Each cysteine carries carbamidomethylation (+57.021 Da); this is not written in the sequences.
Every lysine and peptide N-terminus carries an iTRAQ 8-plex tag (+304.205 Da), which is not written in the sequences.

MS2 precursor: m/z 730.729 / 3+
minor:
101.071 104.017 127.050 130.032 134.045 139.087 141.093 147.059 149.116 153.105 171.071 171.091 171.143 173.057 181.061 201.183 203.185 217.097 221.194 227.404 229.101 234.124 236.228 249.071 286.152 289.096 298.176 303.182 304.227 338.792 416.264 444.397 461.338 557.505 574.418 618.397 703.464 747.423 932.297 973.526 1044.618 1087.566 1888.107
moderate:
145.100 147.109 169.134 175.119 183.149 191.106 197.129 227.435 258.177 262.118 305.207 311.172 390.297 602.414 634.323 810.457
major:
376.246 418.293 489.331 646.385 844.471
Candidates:
  IPMPVNFNEPLSMLQR - very strong, 99%
PTMs: only the fixed ones | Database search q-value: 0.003 | Neutral mass: 2189.165 Da
Marked peaks:
mz,ion
418.293,b1
844.471,y7
646.385,b3
175.119,y1
311.172,PVN internal
390.297,a1
634.323,y5
1087.566,y9
416.264,y3
747.423,y6
298.176,PLS internal
973.526,y8
618.397,a3
303.182,y2
101.071,imm Q
286.152,y2-NH3

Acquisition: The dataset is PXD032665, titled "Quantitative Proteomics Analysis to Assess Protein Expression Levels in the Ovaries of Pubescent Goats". The sample was taken from Capra hircus. The sample: strain: Anhui white goat; material: ovary; itraq mix: prepubertal and pubertal ovaries. The protease here was trypsin. Spectra from Q Exactive HF.